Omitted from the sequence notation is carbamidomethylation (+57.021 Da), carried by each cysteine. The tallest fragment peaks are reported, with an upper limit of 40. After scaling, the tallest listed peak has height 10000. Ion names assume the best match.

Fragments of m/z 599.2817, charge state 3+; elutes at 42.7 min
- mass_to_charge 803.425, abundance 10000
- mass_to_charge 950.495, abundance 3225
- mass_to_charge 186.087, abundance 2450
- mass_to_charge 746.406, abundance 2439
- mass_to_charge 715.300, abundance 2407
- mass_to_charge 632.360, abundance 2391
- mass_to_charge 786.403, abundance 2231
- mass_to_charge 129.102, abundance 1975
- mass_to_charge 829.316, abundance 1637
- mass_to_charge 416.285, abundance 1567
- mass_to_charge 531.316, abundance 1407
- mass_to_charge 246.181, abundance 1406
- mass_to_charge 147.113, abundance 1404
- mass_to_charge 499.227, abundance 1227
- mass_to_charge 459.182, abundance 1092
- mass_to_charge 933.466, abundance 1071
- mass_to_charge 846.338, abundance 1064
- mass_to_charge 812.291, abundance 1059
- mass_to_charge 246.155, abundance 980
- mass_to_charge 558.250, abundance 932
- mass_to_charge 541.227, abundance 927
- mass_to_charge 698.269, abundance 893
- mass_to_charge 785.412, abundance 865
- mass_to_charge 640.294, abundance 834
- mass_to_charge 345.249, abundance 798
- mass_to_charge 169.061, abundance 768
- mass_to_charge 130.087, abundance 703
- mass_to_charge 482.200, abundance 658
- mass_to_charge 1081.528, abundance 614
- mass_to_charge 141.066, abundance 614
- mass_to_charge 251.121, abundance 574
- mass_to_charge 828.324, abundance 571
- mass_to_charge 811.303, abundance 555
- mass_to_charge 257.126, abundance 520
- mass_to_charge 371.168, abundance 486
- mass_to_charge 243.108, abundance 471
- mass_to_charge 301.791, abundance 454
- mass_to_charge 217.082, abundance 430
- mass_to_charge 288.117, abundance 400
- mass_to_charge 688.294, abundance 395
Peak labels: 129.10: y1-H2O | 130.09: y1-NH3 | 147.11: y1 | 169.06: b2-NH3 | 186.09: b2 | 217.08: internal-TD | 243.11: internal-NQ | 246.18: y2 | 257.13: b3 | 288.12: internal-TDA | 345.25: y3 | 371.17: b4 | 416.29: y4 | 459.18: internal-NQTD | 482.20: b5-NH3 | 499.23: b5 | 531.32: y5 | 632.36: y6 | 698.27: b7-NH3 | 715.30: b7 | 746.41: y7 | 785.41: y8-H2O | 786.40: y8-NH3 | 803.43: y8 | 828.32: b8-H2O | 829.32: b8-NH3 | 846.34: b8 | 933.47: y9-NH3 | 950.50: y9 | 1081.53: y10
Top candidate: ANANQTDMFGNTDAVVK 0.99
PTMs: none; Error: +1.5 ppm; Intensity explained: 87%; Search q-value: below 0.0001; Observed mass: 1794.823 Da; Order not shown by the fragments: A1-N2, T6-D7

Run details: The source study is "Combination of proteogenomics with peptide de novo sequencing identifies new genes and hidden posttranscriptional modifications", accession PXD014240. Species of origin: Sordaria macrospora. Sample details: strain: R19027 (wild type); genotype: wild type; genome: PRJNA391581; material: mycelium; time: 7 days; medium: BMM liquid medium; method: trypsin digestion, pH 8. Proteins were subjected to digestion with trypsin.